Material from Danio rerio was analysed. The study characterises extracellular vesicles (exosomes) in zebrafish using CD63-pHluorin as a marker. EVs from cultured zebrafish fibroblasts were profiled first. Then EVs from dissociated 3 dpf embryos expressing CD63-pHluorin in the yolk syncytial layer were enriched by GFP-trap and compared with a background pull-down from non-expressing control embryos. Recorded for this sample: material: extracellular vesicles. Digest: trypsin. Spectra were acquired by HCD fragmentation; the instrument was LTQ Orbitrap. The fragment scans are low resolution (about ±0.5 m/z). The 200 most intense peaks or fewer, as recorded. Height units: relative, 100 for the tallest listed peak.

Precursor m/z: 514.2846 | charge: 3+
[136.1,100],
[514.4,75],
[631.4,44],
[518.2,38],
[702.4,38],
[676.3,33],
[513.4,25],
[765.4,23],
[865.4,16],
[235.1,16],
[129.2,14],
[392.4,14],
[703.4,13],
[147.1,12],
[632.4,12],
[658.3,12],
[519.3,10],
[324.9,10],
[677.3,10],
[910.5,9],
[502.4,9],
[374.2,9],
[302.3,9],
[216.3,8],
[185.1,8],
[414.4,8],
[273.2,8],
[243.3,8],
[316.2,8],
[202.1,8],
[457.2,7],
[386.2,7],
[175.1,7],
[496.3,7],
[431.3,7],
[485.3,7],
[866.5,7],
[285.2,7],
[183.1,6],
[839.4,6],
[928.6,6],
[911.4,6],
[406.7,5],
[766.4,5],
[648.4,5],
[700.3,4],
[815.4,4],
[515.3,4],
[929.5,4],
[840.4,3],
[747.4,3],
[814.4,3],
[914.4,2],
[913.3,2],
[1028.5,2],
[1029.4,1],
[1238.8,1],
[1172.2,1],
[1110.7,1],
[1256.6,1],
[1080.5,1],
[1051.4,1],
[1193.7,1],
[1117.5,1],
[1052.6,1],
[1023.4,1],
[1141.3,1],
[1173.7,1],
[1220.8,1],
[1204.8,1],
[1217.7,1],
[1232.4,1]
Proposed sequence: SSKPIYYALSNAVK
Chance of being right: 99%
PTMs: none
Elemental formula: C71H113N17O21
Precursor mass error: +1.5 ppm
Intensity explained: 58%
Backbone bonds with an ion: 8 of 13
Protein: Apolipoprotein Bb, tandem duplicate 1 isoform X1 (apobb.1, A0A8M2B7H0)
Organism: Danio rerio
Measured neutral mass: 1539.832 Da
Stretches of unproven order: K3-I5, N11-V13
Peaks accounted for: 129.2 (y1-H2O); 136.1 (imm(Y)); 147.1 (y1); 175.1 (b2); 216.3 (y4²⁺); 285.2 (b3-H2O); 316.2 (y6²⁺); 431.3 (y4); 496.3 (b5-NH3); 518.2 (y5); 519.3 (y5 iso1); 631.4 (y6); 632.4 (y6 iso1); 658.3 (b6-H2O); 676.3 (b6); 677.3 (b6 iso1); 702.4 (y7); 703.4 (y7 iso1); 839.4 (b7); 840.4 (b7 iso1); 865.4 (y8); 866.5 (y8 iso1); 910.5 (b8); 911.4 (b8 iso1); 1028.5 (y9); 1029.4 (y9 iso1); 1110.7 (b10)